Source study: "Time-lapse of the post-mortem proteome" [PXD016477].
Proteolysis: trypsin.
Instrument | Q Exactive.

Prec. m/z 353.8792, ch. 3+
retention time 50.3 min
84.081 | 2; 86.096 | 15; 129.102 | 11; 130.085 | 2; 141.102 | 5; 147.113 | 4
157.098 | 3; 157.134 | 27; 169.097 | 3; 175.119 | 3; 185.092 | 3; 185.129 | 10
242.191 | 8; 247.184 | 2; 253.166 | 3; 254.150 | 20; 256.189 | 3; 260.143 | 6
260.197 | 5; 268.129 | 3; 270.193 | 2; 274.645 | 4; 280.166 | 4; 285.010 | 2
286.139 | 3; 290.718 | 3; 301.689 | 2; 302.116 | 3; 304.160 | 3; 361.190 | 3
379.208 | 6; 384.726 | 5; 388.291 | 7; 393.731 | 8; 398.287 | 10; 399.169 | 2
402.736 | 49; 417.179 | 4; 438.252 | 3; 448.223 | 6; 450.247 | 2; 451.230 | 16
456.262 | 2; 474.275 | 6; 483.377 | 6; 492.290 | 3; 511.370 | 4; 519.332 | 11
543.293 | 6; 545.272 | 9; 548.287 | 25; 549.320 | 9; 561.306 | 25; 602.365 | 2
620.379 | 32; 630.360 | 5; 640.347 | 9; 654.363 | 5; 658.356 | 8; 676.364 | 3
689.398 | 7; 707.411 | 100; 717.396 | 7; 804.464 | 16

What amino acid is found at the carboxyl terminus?
Lysine, written K.

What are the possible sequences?
ALAPSTMKIK
Estimated confidence: confident

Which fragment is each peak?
{"147.113": "y1", "260.197": "y2", "388.291": "y3", "519.332": "y4", "620.379": "y5", "707.411": "y6", "804.464": "y7", "402.736": "y7²⁺", "438.252": "y8²⁺", "185.129": "b2", "129.102": "y1-H2O", "130.085": "y1-NH3", "602.365": "y5-H2O", "301.689": "y5-H2O²⁺", "689.398": "y6-H2O", "393.731": "y7-H2O²⁺", "157.134": "a2", "141.102": "internal AP-CO", "157.098": "internal PS-CO", "169.097": "internal AP", "185.092": "internal PS", "260.143": "internal MK", "268.129": "internal PST-H2O", "286.139": "internal PST", "361.190": "internal TMK", "417.179": "internal PSTM", "448.223": "internal STMK", "474.275": "internal TMKI", "545.272": "internal PSTMK", "658.356": "internal PSTMKI", "84.081": "imm K-NH3", "86.096": "imm L/I"}

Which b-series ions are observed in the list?
b2.

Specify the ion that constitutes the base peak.
m/z: 707.411 | Ion: y6 | Description: the last 6 residues (STMKIK), charge 1+

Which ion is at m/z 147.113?
The peak at m/z 147.113 belongs to y1, i.e. the last residue (K), charge 1+.

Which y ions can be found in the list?
y1, y2, y3, y4, y5, y6, y7 and y8.